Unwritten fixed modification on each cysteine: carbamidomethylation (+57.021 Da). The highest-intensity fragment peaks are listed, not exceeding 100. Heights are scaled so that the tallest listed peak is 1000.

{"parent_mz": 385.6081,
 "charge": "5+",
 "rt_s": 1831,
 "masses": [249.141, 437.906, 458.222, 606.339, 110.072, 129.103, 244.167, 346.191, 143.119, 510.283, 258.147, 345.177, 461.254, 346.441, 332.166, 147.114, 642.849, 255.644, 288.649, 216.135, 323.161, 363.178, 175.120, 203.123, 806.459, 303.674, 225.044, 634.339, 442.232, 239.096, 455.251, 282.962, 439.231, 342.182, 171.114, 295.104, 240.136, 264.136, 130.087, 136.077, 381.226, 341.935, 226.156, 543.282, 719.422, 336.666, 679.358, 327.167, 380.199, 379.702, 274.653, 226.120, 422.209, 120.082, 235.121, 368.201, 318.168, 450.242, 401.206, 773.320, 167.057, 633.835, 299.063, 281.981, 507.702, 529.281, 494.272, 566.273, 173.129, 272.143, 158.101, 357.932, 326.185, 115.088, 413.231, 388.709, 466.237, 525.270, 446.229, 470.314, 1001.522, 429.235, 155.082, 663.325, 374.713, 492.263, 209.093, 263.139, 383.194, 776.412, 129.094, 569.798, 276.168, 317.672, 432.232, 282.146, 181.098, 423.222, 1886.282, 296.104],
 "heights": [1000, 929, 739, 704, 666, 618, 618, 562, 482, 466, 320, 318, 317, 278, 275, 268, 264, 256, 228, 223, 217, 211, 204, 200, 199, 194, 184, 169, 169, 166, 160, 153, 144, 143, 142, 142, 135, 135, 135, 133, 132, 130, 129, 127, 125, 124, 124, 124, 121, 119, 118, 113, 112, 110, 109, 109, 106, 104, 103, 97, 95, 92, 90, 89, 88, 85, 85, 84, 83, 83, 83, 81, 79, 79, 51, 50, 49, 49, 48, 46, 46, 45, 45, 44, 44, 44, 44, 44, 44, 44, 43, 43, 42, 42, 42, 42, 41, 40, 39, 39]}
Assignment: SKEPTPGGLNHSLPQHPK
Reliability: 99%
Formula: C84H134N26O26
Error: +4.1 ppm
Explained intensity: 36%
Protein: Histone deacetylase 5 (HDAC5, Q9UQL6)
Location: 195-212
Taxon: Homo sapiens
Observed mass: 1923.004 Da
Order taken from the database: G7-L9, N10-H11, P14-Q15
Assignments: y(5) at 606.339, immonium H at 110.072, y(1)-H2O at 129.103, y(2) at 244.167, b(3) at 345.177, y(13)^3+ at 461.254, y(1) at 147.114, y(12)^2+ at 642.849, b(2) at 216.135, int PQH at 363.178, y(7) at 806.459, y(5)^2+ at 303.674, y(12)-NH3^2+ at 634.339, b(4) at 442.232, int PGGLN at 439.231, y(1)-NH3 at 130.087, y(3) at 381.226, y(2)-H2O at 226.156, b(5) at 543.282, y(6) at 719.422, b(3)-H2O at 327.167, y(17)^5+ at 368.201, y(12)-H2O^2+ at 633.835, y(9)^2+ at 529.281, b(5)^2+ at 272.143, b(5)-H2O at 525.270, y(4)-NH3 at 492.263, b(5)-H2O^2+ at 263.139

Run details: Biological source: Homo sapiens. Digest: trypsin. Precursor fragmentation: HCD.